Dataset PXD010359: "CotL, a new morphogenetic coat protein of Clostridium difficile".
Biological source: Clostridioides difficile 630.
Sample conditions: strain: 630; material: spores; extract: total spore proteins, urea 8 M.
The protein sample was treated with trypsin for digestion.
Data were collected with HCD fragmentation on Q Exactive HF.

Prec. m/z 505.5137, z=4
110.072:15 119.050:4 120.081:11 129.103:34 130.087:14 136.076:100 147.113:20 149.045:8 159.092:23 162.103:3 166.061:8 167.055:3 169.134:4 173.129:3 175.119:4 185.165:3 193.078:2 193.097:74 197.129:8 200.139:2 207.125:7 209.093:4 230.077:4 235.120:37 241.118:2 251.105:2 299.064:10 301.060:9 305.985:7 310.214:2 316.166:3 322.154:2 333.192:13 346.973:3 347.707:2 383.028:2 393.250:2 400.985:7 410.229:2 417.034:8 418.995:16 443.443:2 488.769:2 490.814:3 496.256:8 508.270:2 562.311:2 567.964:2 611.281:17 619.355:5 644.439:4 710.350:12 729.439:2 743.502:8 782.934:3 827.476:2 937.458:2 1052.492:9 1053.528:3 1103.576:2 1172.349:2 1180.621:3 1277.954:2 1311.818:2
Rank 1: GYPHSIALKDNIVDYWK
Probability: 99%
Error: -0.2 ppm
Bond coverage: 8 of 16
Protein's organism: Clostridioides difficile
Measured neutral mass: 2018.026 Da
Fragment ions: 136.076 Y immonium, 193.097 a2, 235.120 internal PH, 129.103 y1-H2O, 159.092 W immonium, 147.113 y1, 611.281 y4, 110.072 H immonium, 130.087 y1-NH3, 333.192 y2, 710.350 y5, 1052.492 y8, 496.256 y3, 207.125 internal PH-CO, 619.355 internal PHSIAL, 230.077 internal DN, 316.166 y2-NH3, 782.934 y13^2, 322.154 internal PHS, 567.964 y14^3